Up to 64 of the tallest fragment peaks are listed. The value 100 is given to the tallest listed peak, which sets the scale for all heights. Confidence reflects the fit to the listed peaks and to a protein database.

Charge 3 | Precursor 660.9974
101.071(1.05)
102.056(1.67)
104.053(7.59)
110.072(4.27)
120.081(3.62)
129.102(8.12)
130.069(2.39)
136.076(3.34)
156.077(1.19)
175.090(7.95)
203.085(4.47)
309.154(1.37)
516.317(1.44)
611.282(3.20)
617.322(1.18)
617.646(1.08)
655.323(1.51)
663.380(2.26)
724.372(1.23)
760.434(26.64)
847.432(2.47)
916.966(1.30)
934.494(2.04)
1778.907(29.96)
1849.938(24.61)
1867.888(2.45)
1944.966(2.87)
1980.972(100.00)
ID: MAGSSRKEAESSPFVERL
Reliability: highly likely
Not ruled out: n/a
Modified residues: none
Chemical formula: C83H137N25O29S
Error: -1.6 ppm
Share of listed intensity explained: 87%
Cleavages seen: 6 of 17
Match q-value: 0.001
Neutral mass: 1979.970 Da
Order not fixed by the main ion series: G3-E10, V15-L18
Peak annotations: 516.32 (y(4)), 663.38 (y(5)), 760.43 (y(6)), 934.49 (y(8)), 1778.91 (y(16)), 1849.94 (y(17)), 617.32 (y(17)^3), 203.09 (b(2)), 611.28 (b(12)^2), 916.97 (y(17)-NH3^2), 175.09 (a(2)), 655.32 (precursor-NH3^3), 1980.97 (precursor), 102.06 (immonium E), 104.05 (immonium M), 120.08 (immonium F)

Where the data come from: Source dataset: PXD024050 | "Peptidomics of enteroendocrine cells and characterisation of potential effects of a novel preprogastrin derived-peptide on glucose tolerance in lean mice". Organism of origin: Mus musculus. The spectra come from peptides that were not subjected to protease digestion. Instrument used: Q Exactive.